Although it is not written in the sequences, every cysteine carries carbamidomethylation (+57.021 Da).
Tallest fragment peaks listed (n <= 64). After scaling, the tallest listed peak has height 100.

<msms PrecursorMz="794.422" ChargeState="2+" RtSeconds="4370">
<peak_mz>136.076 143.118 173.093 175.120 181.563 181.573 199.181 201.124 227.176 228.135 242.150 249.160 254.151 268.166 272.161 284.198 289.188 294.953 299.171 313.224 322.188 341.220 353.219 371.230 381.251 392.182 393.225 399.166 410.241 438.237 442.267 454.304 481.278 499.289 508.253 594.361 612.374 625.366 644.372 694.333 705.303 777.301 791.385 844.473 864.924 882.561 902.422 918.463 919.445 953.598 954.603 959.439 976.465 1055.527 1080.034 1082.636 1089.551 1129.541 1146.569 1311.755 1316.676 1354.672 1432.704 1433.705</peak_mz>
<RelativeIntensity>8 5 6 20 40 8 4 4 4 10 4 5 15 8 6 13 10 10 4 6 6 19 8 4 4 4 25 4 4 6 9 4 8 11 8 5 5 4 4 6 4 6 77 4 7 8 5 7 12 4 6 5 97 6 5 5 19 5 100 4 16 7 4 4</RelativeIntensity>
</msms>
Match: ASLK[+42.0106]GIGQPWDAFR, probability 0.99
Elemental formula: C73H110N20O20 | Calculated mass: 1586.8205 Da | Share of listed intensity explained: 71% | Protein's organism: Saccharomyces cerevisiae | Neutral mass: 1586.829 Da | Specificity: one end was not made by the enzyme
Ion assignments: y10 = 1146.569, y8 = 976.465, y6 = 791.385, y3 = 393.225, y1 = 175.120, LK[+42.0106]G internal = 341.220, y9 = 1089.551, y11 = 1316.676, b3-H2O = 254.151, LK[+42.0106] internal = 284.198, y7 = 919.445, b5 = 499.289, K[+42.0106]G internal = 228.135, b4 = 442.267, y4 = 508.253, b5-H2O = 481.278, SLK[+42.0106]-H2O internal = 353.219, y2 = 322.188, y5 = 694.333, b3 = 272.161, b6 = 612.374, y8-NH3 = 959.439, y7-NH3 = 902.422, y10-NH3 = 1129.541, imm K(ac) = 143.118, b6-H2O = 594.361, IGQ internal = 299.171, LK[+42.0106]GI internal = 454.304, SLK[+42.0106] internal = 371.230, PWD internal = 399.166, SL internal = 201.124

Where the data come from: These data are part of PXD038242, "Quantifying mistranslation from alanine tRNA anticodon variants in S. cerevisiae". Species of origin: Saccharomyces cerevisiae. Bead-beating lysis, reduction/alkylation, LysC digestion (or Sulfo-NHS acetylation plus trypsin for Lys variants), C18 stage-tip desalting; C18 nanoLC 95-min gradient, Orbitrap Eclipse data-dependent HCD MS/MS. Experimental condition: material: cells; medium: medium lacking leucine and uracil. Proteins were digested with trypsin. Instrument: Orbitrap Eclipse, HCD.